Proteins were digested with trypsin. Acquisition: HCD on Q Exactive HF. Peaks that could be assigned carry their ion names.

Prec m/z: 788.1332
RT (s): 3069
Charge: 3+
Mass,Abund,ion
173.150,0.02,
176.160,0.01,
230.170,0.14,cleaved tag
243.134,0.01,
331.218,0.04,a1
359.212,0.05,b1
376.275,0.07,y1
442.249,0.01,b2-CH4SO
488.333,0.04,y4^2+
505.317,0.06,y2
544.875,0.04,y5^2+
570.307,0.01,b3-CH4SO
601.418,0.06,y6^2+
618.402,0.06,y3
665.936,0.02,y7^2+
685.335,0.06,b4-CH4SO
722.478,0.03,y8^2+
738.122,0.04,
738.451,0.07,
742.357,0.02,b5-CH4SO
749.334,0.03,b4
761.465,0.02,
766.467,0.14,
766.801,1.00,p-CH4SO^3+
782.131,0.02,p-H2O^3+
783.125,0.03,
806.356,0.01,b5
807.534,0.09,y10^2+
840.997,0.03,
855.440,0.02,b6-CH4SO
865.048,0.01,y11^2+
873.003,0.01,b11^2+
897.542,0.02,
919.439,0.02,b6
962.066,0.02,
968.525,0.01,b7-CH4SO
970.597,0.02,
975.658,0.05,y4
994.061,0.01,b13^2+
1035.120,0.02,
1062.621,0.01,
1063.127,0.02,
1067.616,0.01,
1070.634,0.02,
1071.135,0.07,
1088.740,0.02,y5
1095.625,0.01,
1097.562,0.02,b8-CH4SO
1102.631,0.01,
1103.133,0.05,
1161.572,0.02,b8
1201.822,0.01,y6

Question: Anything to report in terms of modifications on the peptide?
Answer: Yes, this peptide has a TMT 6/10/11-plex tag on the N-terminus, oxidation on M2, a TMT 6/10/11-plex tag on K11 and a TMT 6/10/11-plex tag on K14.

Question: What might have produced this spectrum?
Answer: [TMT6plex]-EM[Oxidation]QDGILELIK[TMT6plex]IEK[TMT6plex] (99%)

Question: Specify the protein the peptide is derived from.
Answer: Arginine kinase (Q9NH48), residues 341 to 354.

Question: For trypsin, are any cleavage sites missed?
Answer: 1 missed: after K11.